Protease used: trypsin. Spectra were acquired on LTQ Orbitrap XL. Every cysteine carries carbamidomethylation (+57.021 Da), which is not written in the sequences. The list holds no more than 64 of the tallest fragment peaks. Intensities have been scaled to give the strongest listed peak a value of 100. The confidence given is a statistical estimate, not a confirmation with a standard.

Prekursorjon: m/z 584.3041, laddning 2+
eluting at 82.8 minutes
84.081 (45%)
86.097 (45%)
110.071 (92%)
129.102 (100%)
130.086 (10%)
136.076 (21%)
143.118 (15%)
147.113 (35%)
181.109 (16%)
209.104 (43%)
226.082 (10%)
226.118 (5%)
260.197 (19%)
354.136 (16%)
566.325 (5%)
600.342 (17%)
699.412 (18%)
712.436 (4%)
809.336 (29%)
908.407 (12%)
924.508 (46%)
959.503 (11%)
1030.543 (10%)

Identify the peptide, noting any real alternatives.
HANDELEVLK (confidence 0.99)

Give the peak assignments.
[(84.081, "immonium K-17"), (86.097, "immonium L/I"), (110.071, "immonium H"), (129.102, "y1-18"), (130.086, "y1-17"), (147.113, "y1"), (181.109, "a2"), (209.104, "b2"), (260.197, "y2"), (712.436, "y6-18"), (809.336, "b7"), (908.407, "b8"), (959.503, "y8"), (1030.543, "y9")]

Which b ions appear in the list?
b2, b7 and b8.

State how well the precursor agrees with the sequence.
With a calculated m/z of 584.3039, the error comes to +0.4 ppm.

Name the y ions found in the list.
y1, y2, y8 and y9.

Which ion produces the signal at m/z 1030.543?
m/z 1030.543 is due to y9, that is, the last 9 residues (ANDELEVLK), charge 1+.